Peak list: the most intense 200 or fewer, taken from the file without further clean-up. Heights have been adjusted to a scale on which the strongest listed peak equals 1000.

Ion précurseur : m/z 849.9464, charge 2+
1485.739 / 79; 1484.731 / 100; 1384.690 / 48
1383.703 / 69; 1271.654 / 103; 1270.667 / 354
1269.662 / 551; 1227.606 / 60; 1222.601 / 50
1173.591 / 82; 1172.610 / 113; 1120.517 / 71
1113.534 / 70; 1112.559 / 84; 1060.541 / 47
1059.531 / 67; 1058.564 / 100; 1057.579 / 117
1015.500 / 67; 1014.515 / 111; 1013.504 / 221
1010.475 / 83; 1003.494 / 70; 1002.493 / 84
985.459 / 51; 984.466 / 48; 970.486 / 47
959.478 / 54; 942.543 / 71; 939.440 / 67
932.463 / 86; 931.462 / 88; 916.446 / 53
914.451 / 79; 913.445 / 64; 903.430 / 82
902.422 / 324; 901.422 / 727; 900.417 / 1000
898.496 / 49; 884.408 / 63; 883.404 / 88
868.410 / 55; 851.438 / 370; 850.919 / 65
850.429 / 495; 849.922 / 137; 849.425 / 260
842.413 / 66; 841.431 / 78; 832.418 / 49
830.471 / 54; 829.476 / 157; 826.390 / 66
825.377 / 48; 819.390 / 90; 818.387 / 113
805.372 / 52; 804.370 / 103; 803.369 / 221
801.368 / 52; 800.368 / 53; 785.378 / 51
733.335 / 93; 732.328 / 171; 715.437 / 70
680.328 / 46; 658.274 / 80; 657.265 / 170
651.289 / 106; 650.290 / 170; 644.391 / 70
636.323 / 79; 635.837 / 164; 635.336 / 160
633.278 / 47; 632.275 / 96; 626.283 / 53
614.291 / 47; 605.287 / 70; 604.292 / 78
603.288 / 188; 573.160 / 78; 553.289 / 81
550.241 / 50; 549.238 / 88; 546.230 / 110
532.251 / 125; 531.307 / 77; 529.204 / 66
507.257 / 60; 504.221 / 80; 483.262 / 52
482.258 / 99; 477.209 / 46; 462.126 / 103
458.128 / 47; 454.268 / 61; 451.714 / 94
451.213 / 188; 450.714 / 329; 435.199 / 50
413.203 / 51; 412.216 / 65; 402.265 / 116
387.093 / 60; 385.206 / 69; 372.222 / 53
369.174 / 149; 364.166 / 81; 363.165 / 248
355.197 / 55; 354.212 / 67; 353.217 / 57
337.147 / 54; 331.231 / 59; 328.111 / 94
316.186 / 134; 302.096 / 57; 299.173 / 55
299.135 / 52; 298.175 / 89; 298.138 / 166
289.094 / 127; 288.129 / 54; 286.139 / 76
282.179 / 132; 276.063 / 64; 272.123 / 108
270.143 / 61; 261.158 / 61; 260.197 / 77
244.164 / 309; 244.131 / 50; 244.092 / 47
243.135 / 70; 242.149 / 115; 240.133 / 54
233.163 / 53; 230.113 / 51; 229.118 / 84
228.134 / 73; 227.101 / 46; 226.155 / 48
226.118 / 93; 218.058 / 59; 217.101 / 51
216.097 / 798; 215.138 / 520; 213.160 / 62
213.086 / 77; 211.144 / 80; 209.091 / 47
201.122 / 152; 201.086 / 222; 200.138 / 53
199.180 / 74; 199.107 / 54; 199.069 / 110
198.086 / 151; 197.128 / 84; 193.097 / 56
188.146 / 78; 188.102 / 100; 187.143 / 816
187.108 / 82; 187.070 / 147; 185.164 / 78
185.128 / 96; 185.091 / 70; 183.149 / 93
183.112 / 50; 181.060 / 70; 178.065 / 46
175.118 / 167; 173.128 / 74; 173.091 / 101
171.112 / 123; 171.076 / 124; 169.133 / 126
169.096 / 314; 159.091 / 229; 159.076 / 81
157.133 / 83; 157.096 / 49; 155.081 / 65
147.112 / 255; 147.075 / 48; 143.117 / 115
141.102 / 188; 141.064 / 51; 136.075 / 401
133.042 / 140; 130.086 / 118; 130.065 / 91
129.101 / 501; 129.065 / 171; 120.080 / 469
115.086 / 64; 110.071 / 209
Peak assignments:
y1	147.112
y2	260.197
y3	331.231
y4	402.265
y5	531.307
y6	644.391
y7	715.437
y8	829.476
y9	942.543
y10	1057.579
y11	1172.610
y12	1269.662
y12 2+	635.336
y13	1383.703
y14	1484.731
b2	215.138
b3	316.186
b9	984.466
y1-H2O	129.101
y1-NH3	130.086
b2-H2O	197.128
b3-H2O	298.175
b4-H2O	412.216
b4-NH3	413.203
a2	187.143
p-NH3 2+	841.431
internal EAA	272.123
internal PDD	328.111
internal ALEA	385.206
a2 iso1	188.146
y12 2+ iso1	635.837
y12 iso1	1270.667
y14 iso1	1485.739
Candidate peptides:
  TITNPDDLNALEAALK	0.99
Modified residues: none
Molecular formula: C73H123N19O27
Bond coverage: 14 of 15
Termini: one end was not made by the enzyme

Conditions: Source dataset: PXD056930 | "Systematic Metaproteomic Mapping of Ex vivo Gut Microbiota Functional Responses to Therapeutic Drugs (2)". Sample conditions: organism: human gut metagenome; material: feces (ex vivo cultured gut microbiota). Proteolysis: trypsin. MS2 spectra: HCD, acquired on Orbitrap Exploris 480.